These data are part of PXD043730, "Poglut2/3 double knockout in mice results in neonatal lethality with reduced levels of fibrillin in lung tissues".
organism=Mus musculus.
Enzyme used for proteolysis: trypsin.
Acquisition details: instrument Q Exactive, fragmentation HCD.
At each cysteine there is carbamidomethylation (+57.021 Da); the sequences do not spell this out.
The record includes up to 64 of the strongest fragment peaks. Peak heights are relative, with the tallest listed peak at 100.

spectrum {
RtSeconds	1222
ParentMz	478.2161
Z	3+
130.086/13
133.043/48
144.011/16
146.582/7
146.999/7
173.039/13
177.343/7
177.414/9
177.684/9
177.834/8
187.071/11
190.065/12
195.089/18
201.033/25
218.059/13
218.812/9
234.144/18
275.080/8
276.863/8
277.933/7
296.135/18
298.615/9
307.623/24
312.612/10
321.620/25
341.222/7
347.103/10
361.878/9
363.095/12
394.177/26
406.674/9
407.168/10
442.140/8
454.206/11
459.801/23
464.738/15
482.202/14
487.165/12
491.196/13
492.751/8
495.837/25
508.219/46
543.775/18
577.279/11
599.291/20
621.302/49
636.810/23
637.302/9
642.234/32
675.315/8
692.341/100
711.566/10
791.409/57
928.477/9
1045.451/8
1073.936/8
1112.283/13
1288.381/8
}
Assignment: CGETGHVAINCSK
Conf.: 0.99
Modified residues: only the fixed ones; Formula: C56H93N19O21S2; Share of listed intensity explained: 66%; Backbone bonds with an ion: 10 of 12; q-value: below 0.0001; Protein's organism: Mus musculus; Observed mass: 1431.626 Da; Residues whose order the peaks leave open: T4-G5, S12-K13
Peak annotations:
| m/z | ion |
|---|---|
| 130.09 | y1-NH3 |
| 133.04 | a1 |
| 187.07 | int(GE) |
| 190.07 | a2 |
| 195.09 | int(GH) |
| 218.06 | b2 |
| 234.14 | y2 |
| 275.08 | int(NC) |
| 296.14 | int(TGH) |
| 312.61 | b6-H2O²⁺ |
| 321.62 | b6²⁺ |
| 347.10 | b3 |
| 394.18 | y3 |
| 406.67 | b8²⁺ |
| 454.21 | b9-H2O²⁺ |
| 464.74 | y8²⁺ |
| 487.17 | b5-H2O |
| 491.20 | y4-NH3 |
| 508.22 | y4 |
| 543.78 | y10²⁺ |
| 599.29 | y11-H2O²⁺ |
| 621.30 | y5 |
| 636.81 | y12²⁺ |
| 642.23 | b6 |
| 675.32 | y6-NH3 |
| 692.34 | y6 |
| 791.41 | y7 |
| 928.48 | y8 |